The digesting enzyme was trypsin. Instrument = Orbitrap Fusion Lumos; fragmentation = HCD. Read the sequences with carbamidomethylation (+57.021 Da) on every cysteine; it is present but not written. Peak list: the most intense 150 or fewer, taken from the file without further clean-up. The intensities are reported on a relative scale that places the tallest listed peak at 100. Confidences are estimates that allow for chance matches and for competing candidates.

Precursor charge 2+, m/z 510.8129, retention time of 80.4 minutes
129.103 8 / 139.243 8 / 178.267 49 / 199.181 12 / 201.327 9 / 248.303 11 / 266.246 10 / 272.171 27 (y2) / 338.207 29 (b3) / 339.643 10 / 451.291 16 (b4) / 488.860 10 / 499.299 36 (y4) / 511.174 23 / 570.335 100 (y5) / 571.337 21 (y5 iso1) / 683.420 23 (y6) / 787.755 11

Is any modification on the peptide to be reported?
Yes, this peptide carries cyclisation to pyroglutamate on the N-terminus.

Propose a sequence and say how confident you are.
{"(-17.03)-QLLLANIPR": "99%"}

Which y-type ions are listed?
y2, y4, y5 and y6.

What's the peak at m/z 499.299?
The ion y4 gives the peak at m/z 499.299; it corresponds to the last 4 residues (NIPR), charge 1+.

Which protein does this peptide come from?
11-beta-hydroxysteroid dehydrogenase type 2 (Hsd11b2, P51661), residues 281 to 289.

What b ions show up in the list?
b3 and b4.